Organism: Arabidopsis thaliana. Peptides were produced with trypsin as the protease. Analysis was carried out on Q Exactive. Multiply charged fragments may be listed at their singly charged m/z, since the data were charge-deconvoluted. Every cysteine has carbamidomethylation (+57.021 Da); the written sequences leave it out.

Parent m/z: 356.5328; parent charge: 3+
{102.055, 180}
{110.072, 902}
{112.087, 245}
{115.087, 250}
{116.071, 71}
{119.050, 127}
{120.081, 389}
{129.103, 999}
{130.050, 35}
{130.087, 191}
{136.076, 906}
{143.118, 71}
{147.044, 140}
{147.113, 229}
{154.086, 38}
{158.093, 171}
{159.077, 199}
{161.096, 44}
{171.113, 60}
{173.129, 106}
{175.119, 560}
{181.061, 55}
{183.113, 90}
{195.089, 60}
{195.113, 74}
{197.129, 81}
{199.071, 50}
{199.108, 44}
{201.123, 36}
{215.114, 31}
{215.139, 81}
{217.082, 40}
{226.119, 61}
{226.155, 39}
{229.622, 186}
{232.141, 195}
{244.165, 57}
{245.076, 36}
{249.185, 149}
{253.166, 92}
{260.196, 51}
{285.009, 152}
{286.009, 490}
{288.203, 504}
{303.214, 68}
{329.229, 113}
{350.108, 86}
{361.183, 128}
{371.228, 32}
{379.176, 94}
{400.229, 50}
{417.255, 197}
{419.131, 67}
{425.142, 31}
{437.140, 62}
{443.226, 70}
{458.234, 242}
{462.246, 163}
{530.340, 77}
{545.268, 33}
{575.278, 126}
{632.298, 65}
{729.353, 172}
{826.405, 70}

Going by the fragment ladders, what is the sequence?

The precursor has m/z 356.5328 and charge 3+, which gives a neutral mass of 1066.577 Da.

The y ladder begins at 19.018 (water plus a proton) and is read from the C-terminus:
y1 175.119: +156.101 = R
y2 232.141: +57.022 = G
y3 361.183: +129.042 = E
y4 458.234: +97.051 = P
y5 545.268: +87.034 = S
y6 632.298: +87.030 = S
y7 729.353: +97.055 = P
y8 826.405: +97.052 = P
Interval from the last y ion to the full peptide (MH+): 241.18 = a mass that would fit K + L/I

The steps fix [gap 241.18]PPSSPEGR, where a mass stands for residues that they leave open.

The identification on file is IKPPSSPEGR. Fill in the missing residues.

The gap of 241.18 is IK, calculated 241.179.
Its calculated mass is 1066.577 Da, and the precursor gives 1066.577.

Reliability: 0.99
Matched peaks:
- y1, 175.119
- y2, 232.141
- y3, 361.183
- y4, 458.234
- y4^2+, 229.622
- y5, 545.268
- y6, 632.298
- y7, 729.353
- y8, 826.405
- y1-17, 158.093
- y2-17, 215.114
- Imm-E, 102.055
- Imm-R-17, 112.087